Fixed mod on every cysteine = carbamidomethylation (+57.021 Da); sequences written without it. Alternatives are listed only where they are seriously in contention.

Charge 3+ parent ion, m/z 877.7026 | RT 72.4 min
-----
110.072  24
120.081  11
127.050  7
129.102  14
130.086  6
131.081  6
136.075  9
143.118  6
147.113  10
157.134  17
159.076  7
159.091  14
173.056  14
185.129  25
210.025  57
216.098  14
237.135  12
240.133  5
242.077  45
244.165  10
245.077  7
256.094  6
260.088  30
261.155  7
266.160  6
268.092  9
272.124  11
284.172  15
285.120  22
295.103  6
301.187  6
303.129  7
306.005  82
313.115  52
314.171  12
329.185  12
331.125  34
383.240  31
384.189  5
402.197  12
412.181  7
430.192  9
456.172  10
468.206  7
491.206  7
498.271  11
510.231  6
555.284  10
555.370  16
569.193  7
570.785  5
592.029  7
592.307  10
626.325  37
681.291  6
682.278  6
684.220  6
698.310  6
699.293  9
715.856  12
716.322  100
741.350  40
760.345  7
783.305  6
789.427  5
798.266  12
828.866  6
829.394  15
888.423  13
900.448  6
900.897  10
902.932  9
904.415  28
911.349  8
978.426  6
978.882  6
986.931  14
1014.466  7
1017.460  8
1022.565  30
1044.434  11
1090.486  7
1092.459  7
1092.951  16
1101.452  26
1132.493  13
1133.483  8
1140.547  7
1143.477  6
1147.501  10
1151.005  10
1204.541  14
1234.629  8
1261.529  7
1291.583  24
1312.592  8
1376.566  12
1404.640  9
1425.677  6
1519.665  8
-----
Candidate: GDSAVNDGDSGHDLSGGWYDAGDHVK
Estimated confidence: fairly high
Modifications: none
Molecular formula: C109H155N33O44
Calculated monoisotopic mass: 2630.0906 Da
Precursor mass error: -1.7 ppm
Bond coverage: 21 of 25
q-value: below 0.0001
Protein match: Endoglucanase (DPMN_047833, A0A9D4HZI6)
Observed mass: 2630.086 Da
Order taken from the database: G1-D2, G8-D9, S10-G11, H24-V25
Assignments: imm(H) (110.072), y1-H2O (129.102), y1-NH3 (130.086), int(SA-CO) (131.081), imm(Y) (136.075), y1 (147.113), int(SA) (159.076), imm(W) (159.091), b2 (173.056), int(HV) (237.135), b3-H2O (242.077), b3 (260.088), a4 (303.129), b4-H2O (313.115), b4 (331.125), y3 (383.240), a5 (402.197), b5-H2O (412.181), b5 (430.192), y4 (498.271), y5 (555.284), y6 (626.325), y7 (741.350), y14(2+) (760.345), y15(2+) (828.866), y17(2+) (900.897), y8 (904.415), y19-NH3(2+) (978.426), y19(2+) (986.931), y20(2+) (1044.434), y9 (1090.486), y21-H2O(2+) (1092.459), y21-NH3(2+) (1092.951), y21(2+) (1101.452), y10 (1147.501), y22(2+) (1151.005), y11 (1204.541), y12 (1291.583), y13 (1404.640), y14 (1519.665)

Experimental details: The sample material stems from Dreissena rostriformis bugensis. Sample conditions: material: digestive gland. Cleavage enzyme: trypsin. Instrument = Q Exactive HF-X.